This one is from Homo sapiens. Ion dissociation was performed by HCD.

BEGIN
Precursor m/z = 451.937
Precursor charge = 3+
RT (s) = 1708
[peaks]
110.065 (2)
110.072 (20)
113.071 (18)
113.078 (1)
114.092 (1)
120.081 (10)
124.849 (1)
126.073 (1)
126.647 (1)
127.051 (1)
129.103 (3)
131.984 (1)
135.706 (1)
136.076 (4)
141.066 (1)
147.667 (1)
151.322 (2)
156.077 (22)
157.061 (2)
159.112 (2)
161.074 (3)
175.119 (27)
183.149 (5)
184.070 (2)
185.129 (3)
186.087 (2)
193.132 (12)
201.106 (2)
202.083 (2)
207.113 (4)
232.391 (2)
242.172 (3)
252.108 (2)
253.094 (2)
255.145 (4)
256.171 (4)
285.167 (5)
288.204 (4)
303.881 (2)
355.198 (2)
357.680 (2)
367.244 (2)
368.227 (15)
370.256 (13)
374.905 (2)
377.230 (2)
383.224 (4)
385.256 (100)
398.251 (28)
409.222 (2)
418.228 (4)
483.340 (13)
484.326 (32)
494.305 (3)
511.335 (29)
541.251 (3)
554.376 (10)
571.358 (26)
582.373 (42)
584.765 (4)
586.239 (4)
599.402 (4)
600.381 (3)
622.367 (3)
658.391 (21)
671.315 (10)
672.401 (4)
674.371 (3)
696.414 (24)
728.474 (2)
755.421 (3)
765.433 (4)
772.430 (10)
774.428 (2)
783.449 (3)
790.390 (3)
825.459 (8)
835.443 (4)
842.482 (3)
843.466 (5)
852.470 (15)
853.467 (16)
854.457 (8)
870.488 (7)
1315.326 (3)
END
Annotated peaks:
  175.12 y1
  184.07 NS-H2O internal
  185.13 IA internal
  186.09 AN internal
  193.13 y3 2+
  202.08 NS internal
  256.17 b4 2+
  285.17 b2
  288.20 y2
  367.24 y3-H2O
  368.23 y3-NH3
  370.26 a3
  383.22 b7-H2O 2+
  385.26 y3
  398.25 b3
  483.34 a4
  484.33 y4
  494.31 b4-NH3
  511.34 b4
  554.38 a5
  571.36 y5
  582.37 b5
  658.39 y6
  696.41 b6
  765.43 b7-H2O
  772.43 y7
  783.45 b7
  825.46 y8-H2O
  842.48 a8
  843.47 y8
  852.47 b8-H2O
  853.47 b8-H2O 13C
  870.49 b8
Shortlist:
  RQIIANSSVPIR	99%
PTMs: none; Calculated monoisotopic mass: 1352.7888 Da; Explained intensity: 71%; Cleavages seen: 10 of 11; Protein's organism: Homo sapiens; Order taken from the database: R1-Q2